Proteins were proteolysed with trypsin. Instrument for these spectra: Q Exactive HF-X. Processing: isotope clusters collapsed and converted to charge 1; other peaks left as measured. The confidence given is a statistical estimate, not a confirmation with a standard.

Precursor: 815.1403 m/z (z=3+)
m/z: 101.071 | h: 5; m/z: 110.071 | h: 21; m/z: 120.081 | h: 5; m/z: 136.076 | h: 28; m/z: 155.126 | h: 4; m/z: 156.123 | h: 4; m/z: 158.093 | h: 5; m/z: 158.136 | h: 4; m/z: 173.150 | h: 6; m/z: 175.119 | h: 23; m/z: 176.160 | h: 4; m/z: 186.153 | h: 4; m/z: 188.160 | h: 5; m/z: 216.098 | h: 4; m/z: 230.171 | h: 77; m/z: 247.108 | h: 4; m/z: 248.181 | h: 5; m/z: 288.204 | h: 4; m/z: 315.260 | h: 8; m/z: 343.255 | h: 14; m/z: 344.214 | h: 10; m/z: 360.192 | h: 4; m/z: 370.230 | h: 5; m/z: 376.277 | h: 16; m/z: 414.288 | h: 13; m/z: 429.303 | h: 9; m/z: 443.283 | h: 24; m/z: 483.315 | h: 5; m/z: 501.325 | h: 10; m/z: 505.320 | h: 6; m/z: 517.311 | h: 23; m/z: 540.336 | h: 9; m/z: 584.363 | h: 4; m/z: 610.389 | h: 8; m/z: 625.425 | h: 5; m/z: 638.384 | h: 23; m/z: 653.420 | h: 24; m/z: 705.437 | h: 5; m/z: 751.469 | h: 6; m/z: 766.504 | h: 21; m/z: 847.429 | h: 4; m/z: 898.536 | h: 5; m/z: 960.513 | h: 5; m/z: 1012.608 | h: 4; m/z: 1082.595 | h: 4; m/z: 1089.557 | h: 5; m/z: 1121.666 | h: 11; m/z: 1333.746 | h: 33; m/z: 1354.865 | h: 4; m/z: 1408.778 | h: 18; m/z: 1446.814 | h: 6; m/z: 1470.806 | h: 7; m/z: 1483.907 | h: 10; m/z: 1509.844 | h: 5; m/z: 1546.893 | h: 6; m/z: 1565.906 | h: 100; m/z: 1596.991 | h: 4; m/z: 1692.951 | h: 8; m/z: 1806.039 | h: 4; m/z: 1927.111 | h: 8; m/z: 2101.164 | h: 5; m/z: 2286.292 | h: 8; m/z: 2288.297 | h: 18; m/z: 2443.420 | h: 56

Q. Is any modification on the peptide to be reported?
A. Yes, namely a TMT 6/10/11-plex tag on the N-terminus and a TMT 6/10/11-plex tag on K8.

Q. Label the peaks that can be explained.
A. {"imm Q": 101.071, "imm H": 110.071, "imm F": 120.081, "y1-NH3": 158.093, "y1": 175.119, "whole tag": 230.171, "a1": 315.260, "b1": 343.255, "b2": 414.288, "b3-H2O": 483.315, "b3": 501.325, "y5": 517.311, "a4": 610.389, "b4": 638.384, "b5": 751.469, "y8": 847.429, "b6": 898.536, "y9": 960.513, "y10": 1089.557, "b8": 1354.865, "y11": 1446.814, "b9": 1483.907, "b10": 1596.991, "y13": 1692.951, "y14": 1806.039, "b13": 1927.111, "y17": 2101.164, "precursor": 2443.420}

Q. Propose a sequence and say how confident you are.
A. {"[TMT6plex]-LASHIFVK[TMT6plex]EISQDSLAAR": "secure"}

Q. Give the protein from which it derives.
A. Tight junction protein 1 (TJP1, Q07157), residues 202 to 219.

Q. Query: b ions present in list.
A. b1, b2, b3, b4, b5, b6, b8, b9, b10 and b13.

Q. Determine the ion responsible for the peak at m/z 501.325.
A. For m/z 501.325, the assignment is b3: the first 3 residues (LAS), charge 1+.